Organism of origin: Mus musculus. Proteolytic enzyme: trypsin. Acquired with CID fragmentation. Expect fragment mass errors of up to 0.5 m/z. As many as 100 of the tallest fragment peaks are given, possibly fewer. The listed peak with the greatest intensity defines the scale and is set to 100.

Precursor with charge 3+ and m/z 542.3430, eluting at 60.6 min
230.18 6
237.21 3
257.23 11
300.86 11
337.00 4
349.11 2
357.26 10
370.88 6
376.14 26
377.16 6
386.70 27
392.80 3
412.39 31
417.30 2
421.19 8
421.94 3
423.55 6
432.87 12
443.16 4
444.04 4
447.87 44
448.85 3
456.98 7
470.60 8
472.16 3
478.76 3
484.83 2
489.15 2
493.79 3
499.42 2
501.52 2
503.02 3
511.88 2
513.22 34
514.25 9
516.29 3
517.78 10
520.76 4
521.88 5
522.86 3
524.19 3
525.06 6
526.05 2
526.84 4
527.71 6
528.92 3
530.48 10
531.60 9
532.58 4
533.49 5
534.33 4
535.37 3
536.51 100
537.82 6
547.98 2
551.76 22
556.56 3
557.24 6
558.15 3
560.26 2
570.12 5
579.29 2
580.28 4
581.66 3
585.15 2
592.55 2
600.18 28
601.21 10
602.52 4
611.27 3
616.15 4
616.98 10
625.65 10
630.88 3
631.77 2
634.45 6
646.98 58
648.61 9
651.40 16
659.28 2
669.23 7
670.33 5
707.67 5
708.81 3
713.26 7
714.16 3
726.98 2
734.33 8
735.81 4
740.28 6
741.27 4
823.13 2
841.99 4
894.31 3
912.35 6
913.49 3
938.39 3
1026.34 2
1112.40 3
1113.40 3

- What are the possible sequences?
  (+229.16)-LVAGVATALSHK(+229.16) (confidence 99%)

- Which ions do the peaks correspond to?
  y2(2+) or b3(2+) = 257.23 | y3(2+) = 300.86 | y4(2+) = 357.26 | y1 = 376.14 | y1 13C = 377.16 | b7-18(2+) = 412.39 | b7(2+) = 421.19 | b8-18(2+) = 447.87 | y2 or b3 = 513.22 | p-18(3+) = 536.51 | y3 = 600.18 | y3 13C = 601.21 | b11(2+) = 625.65 | b5-18 = 651.40 | y4 = 713.26 | y4 13C = 714.16 | b6 = 740.28

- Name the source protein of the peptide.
  Hemoglobin subunit epsilon-Y2 (Hbb-y, P02104), residues 134 to 145.

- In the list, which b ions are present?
  b6, b7 and b11.

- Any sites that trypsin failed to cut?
  None.

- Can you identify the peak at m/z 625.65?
  m/z 625.65: b11(2+), the first 11 residues (LVAGVATALSH), charge 2+.